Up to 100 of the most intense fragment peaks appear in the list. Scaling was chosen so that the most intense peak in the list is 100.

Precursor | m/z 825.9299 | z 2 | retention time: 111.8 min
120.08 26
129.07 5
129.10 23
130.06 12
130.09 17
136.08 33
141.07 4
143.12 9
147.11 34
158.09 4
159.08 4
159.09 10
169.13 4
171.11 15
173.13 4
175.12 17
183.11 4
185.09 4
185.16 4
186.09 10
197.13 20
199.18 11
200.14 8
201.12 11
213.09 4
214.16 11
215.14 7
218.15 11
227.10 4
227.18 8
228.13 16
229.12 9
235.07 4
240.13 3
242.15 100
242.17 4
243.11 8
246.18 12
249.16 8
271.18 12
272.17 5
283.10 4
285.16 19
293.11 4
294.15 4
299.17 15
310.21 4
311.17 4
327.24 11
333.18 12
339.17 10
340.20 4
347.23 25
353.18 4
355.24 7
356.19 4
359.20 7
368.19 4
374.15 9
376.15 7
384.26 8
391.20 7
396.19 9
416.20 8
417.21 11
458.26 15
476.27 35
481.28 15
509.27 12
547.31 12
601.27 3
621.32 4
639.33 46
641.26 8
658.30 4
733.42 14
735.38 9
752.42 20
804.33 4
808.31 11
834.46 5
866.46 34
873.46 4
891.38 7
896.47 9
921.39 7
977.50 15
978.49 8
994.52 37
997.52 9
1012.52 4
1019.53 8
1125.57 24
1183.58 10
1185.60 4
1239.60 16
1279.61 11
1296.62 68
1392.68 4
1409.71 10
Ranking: {"AGILGNMQNLYETVK": "confident, 99%"}
Modifications: none
Chemical formula: C72H119N19O23S
Precursor mass error: +0.3 ppm
Matched intensity: 64%
Backbone bonds with an ion: 13 of 14
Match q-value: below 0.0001
Peak labels: b2 = 129.07, y1-H2O = 129.10, y1-NH3 = 130.09, immonium Y = 136.08, internal-GI-CO = 143.12, y1 = 147.11, internal-GI = 171.11, internal-TV-CO = 173.13, internal-TV-H2O = 183.11, internal-IL-CO = 199.18, internal-NL-CO = 200.14, internal-TV = 201.12, a3 = 214.16, internal-IL = 227.18, internal-NL = 228.13, b3 = 242.15, internal-QN = 243.11, y2 = 246.18, internal-LGN = 285.16, internal-YE = 293.11, a4 = 327.24, y3 = 347.23, b4 = 355.24, internal-QNL = 356.19, internal-NMQ = 374.15, internal-NLY = 391.20, internal-LGNM = 416.20, y4-H2O = 458.26, y4 = 476.27, b6-NH3 = 509.27, y5-H2O = 621.32, y5 = 639.33, y6 = 752.42, y7 = 866.46, y8-NH3 = 977.50, y8 = 994.52, b10 = 1012.52, y9 = 1125.57, y10 = 1239.60, y11-NH3 = 1279.61, y11 = 1296.62, y12-NH3 = 1392.68, y12 = 1409.71

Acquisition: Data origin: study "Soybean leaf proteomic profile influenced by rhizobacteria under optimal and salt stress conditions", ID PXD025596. The biological material was derived from Glycine max. Sample details: material: leaf; setting: growth chamber, vermiculite; time: 28 days after planting. The peptides result from digestion with trypsin. The mass spectrometer was Q Exactive HF.